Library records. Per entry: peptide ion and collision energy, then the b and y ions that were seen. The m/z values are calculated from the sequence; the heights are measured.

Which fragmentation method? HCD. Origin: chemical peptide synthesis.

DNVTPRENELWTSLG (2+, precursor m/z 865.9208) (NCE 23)
m_z=189.123, intensity=27, ann=y2
m_z=230.077, intensity=34, ann=b2
m_z=276.155, intensity=28, ann=y3
m_z=329.146, intensity=28, ann=b3
m_z=377.203, intensity=37, ann=y4
m_z=430.193, intensity=34, ann=b4
m_z=528.241, intensity=6, ann=b9(2+)
m_z=563.282, intensity=24, ann=y5
m_z=584.783, intensity=31, ann=b10(2+)
m_z=677.823, intensity=100, ann=b11(2+)
m_z=728.347, intensity=54, ann=b12(2+)
m_z=771.863, intensity=25, ann=b13(2+)
m_z=805.409, intensity=6, ann=y7
m_z=828.405, intensity=22, ann=b14(2+)
m_z=1055.475, intensity=14, ann=b9
m_z=1168.559, intensity=83, ann=b10
m_z=1301.648, intensity=20, ann=y11
m_z=1354.639, intensity=43, ann=b11
m_z=1402.696, intensity=7, ann=y12
m_z=1455.686, intensity=12, ann=b12

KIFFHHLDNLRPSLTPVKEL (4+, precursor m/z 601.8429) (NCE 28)
m_z=132.102, intensity=17, ann=y1
m_z=242.186, intensity=13, ann=b2
m_z=261.145, intensity=20, ann=y2
m_z=293.184, intensity=10, ann=y5(2+)
m_z=337.195, intensity=3, ann=b5(2+)
m_z=389.239, intensity=43, ann=y3
m_z=405.724, intensity=30, ann=b6(2+)
m_z=462.266, intensity=20, ann=b7(2+)
m_z=474.598, intensity=7, ann=b11(3+)
m_z=519.780, intensity=7, ann=b8(2+)
m_z=573.654, intensity=7, ann=b14(3+)
m_z=577.997, intensity=53, ann=y15(3+)
m_z=585.361, intensity=23, ann=y5
m_z=607.337, intensity=60, ann=b15(3+)
m_z=623.683, intensity=20, ann=y16(3+)
m_z=639.688, intensity=10, ann=b16(3+)
m_z=672.706, intensity=40, ann=y17(3+)
m_z=673.382, intensity=47, ann=b5
m_z=683.906, intensity=10, ann=y12(2+)
m_z=686.408, intensity=3, ann=y6
m_z=715.409, intensity=3, ann=b18(3+)
m_z=721.729, intensity=100, ann=y18(3+)
m_z=741.420, intensity=30, ann=y13(2+)
m_z=758.423, intensity=7, ann=b19(3+)
m_z=759.423, intensity=60, ann=y19(3+)
m_z=797.962, intensity=27, ann=y14(2+)
m_z=810.441, intensity=7, ann=b6
m_z=859.978, intensity=3, ann=b14(2+)
m_z=866.491, intensity=13, ann=y15(2+)
m_z=910.502, intensity=40, ann=b15(2+)
m_z=1008.562, intensity=47, ann=b17(2+)

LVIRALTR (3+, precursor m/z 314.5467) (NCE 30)
m_z=175.119, intensity=16, ann=y1
m_z=213.160, intensity=4, ann=b2
m_z=276.167, intensity=3, ann=y2
m_z=308.698, intensity=7, ann=y5(2+)
m_z=365.240, intensity=84, ann=y6(2+)
m_z=389.251, intensity=4, ann=y3
m_z=414.774, intensity=100, ann=y7(2+)
m_z=460.288, intensity=19, ann=y4
m_z=553.382, intensity=3, ann=b5

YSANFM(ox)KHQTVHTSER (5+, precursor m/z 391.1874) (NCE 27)
m_z=175.119, intensity=28, ann=y1
m_z=246.624, intensity=9, ann=y4(2+)
m_z=251.103, intensity=6, ann=b2
m_z=304.162, intensity=9, ann=y2
m_z=315.154, intensity=21, ann=y5(2+)
m_z=364.688, intensity=5, ann=y6(2+)
m_z=365.516, intensity=6, ann=y9(3+)
m_z=391.194, intensity=100, ann=y3
m_z=408.214, intensity=6, ann=y10(3+)
m_z=415.212, intensity=5, ann=y7(2+)
m_z=457.226, intensity=14, ann=y11(3+)
m_z=479.241, intensity=11, ann=y8(2+)
m_z=492.241, intensity=42, ann=y4
m_z=506.249, intensity=39, ann=y12(3+)
m_z=544.263, intensity=62, ann=y13(3+)
m_z=547.771, intensity=29, ann=y9(2+)
m_z=567.942, intensity=18, ann=y14(3+)
m_z=611.818, intensity=12, ann=y10(2+)
m_z=629.300, intensity=32, ann=y5
m_z=685.336, intensity=10, ann=y11(2+)
m_z=728.369, intensity=7, ann=y6
m_z=758.870, intensity=6, ann=y12(2+)
m_z=829.416, intensity=6, ann=y7
m_z=957.475, intensity=6, ann=y8

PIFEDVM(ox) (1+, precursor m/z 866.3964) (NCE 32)
m_z=166.053, intensity=43, ann=y1
m_z=211.144, intensity=68, ann=b2
m_z=265.122, intensity=23, ann=y2
m_z=358.213, intensity=33, ann=b3
m_z=380.149, intensity=7, ann=y3
m_z=487.255, intensity=32, ann=b4
m_z=509.191, intensity=8, ann=y4
m_z=602.282, intensity=100, ann=b5
m_z=656.260, intensity=7, ann=y5
m_z=701.350, intensity=13, ann=b6